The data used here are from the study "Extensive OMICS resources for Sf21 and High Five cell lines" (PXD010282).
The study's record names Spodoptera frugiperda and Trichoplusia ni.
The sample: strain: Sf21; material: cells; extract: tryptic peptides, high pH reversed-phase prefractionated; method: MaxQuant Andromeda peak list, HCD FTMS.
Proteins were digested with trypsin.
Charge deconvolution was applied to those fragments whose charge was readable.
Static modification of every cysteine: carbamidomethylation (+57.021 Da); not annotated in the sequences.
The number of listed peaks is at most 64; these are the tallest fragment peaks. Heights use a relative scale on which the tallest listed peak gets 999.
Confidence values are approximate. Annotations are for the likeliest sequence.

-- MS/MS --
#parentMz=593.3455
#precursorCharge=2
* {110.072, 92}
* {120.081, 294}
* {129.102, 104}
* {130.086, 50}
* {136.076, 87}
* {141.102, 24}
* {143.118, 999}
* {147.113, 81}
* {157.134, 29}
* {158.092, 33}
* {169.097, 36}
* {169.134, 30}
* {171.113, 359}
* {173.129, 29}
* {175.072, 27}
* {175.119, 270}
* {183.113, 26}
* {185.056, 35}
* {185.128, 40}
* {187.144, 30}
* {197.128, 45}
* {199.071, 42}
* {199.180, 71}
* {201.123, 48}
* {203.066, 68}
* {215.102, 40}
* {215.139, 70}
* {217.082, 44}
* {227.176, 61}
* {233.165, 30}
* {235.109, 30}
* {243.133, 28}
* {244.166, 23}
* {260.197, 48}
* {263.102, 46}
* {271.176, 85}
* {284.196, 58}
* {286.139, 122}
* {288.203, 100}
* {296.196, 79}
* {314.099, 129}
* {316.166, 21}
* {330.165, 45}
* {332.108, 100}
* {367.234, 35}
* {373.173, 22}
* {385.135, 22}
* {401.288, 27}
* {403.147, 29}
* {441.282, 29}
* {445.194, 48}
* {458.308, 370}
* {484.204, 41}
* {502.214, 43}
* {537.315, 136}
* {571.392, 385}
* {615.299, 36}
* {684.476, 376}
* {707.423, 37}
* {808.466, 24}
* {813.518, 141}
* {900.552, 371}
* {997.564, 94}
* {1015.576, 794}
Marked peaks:
143.118	a2
158.092	y1-NH3
171.113	b2
175.072	int. DS-CO
175.119	y1
185.056	int. DS-H2O
199.071	int. SE-H2O
199.180	int. IL-CO
203.066	int. DS
215.102	int. VD
215.139	int. EI-CO
217.082	int. SE
227.176	int. IL
243.133	int. EI
271.176	y2-NH3
284.196	int. ILG
286.139	b3
288.203	y2
314.099	int. DSE-H2O
330.165	int. SEI
332.108	int. DSE
373.173	b4
401.288	y3
441.282	y4-NH3
445.194	int. DSEI
458.308	y4
484.204	b5-H2O
502.214	b5
571.392	y5
615.299	b6
684.476	y6
813.518	y7
900.552	y8
997.564	y9-H2O
1015.576	y9
Sequence: AVDSEILGILR [very strong]
PTMs: none | Calculated mass: 1184.6765 Da | Precursor error: -0.0 ppm | Matched intensity: 78% | Bond coverage: 9 of 10 | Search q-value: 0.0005 | Protein: NADH dehydrogenase [ubiquinone] 1 beta subcomplex subunit 10 (LOC118263952, A0A2H1WLI3) | Residues: 79-89 | Residues whose order the peaks leave open: A1-V2